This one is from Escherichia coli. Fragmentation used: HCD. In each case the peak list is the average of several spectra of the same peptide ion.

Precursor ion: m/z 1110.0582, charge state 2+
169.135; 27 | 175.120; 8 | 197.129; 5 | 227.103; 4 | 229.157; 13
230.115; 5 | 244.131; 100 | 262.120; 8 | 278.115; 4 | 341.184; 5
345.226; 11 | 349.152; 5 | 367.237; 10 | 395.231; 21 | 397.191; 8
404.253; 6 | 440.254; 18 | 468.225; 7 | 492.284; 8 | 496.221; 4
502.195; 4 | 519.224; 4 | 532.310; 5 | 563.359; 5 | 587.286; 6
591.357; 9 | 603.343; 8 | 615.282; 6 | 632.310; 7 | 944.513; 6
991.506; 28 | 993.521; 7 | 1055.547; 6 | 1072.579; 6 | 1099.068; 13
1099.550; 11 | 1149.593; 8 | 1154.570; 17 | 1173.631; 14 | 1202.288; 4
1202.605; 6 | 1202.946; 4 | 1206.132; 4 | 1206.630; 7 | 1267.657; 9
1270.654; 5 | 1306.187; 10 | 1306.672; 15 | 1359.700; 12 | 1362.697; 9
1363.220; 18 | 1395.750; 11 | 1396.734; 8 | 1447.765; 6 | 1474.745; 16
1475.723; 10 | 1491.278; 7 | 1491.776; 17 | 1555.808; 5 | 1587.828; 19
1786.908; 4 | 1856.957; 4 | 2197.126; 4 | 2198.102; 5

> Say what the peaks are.
y14 1587.828; y13 1474.745; y11 1173.631; y12 1359.700; y6 603.343; b6 632.310; y4 404.253; y9 944.513; b6-NH3 615.282; y10 1072.579; y10-NH3 1055.547; y5 532.310; b5 519.224; b5-NH3 502.195

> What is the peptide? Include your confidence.
AAFDNLLDWTQNNLAQGSLK
Estimated confidence: probable
Next best: AAFDNILDWTQNNLAQGSLK [unlikely]

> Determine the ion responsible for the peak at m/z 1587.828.
The peak at m/z 1587.828 belongs to y14, i.e. the last 14 residues (LDWTQNNLAQGSLK), charge 1+.

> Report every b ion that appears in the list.
b5 and b6.

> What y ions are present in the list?
y4, y5, y6, y9, y10, y11, y12, y13 and y14.